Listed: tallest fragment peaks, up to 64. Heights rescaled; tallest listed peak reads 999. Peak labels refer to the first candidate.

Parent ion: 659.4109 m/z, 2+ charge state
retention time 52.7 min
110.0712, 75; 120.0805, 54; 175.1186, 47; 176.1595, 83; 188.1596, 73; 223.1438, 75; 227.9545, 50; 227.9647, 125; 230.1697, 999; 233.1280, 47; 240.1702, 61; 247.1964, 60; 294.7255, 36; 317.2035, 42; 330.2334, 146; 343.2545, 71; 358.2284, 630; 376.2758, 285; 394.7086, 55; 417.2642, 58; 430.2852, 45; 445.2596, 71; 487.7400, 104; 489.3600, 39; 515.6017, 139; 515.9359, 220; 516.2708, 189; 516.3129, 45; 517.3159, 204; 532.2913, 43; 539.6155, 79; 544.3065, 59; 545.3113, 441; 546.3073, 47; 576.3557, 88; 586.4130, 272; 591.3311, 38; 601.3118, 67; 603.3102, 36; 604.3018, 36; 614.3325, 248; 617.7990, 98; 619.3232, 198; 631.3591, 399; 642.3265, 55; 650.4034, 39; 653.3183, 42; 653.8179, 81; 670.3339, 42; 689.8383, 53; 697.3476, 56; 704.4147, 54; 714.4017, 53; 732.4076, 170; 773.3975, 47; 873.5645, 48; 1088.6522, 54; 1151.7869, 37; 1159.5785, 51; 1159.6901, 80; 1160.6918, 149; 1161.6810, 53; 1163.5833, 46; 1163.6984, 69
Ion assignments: 376.2758 [y1]; 489.3600 [y2]; 586.4130 [y3]; 873.5645 [y6]; 317.2035 [b1]; 445.2596 [b3]; 532.2913 [b4]; 619.3232 [b5]; 732.4076 [b6]; 601.3118 [b5-18]; 714.4017 [b6-18]; 417.2642 [a3]; 591.3311 [a5]; 704.4147 [a6]; 650.4034 [prec-18^2+]; 230.1697 [whole tag]
Peptide candidates:
* (+229.16)-SGASSLPLK(+229.16)	firm, 99%
Modifications: a TMT 6/10/11-plex tag on the N-terminus and a TMT 6/10/11-plex tag on K9 | Formula: C53[13C]8H106N12[15N]2O17 | Monoisotopic mass: 1316.8069 Da | Error: +0.2 ppm | Share of listed intensity explained: 33% | Bonds covered: 7 of 8 | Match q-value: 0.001 | Stretches of unproven order: G2-A3

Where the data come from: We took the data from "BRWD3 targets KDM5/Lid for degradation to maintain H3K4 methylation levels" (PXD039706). This one is from Drosophila melanogaster. Peptides were produced with trypsin as the protease. Fragmentation was carried out by HCD, with Orbitrap Fusion as the instrument.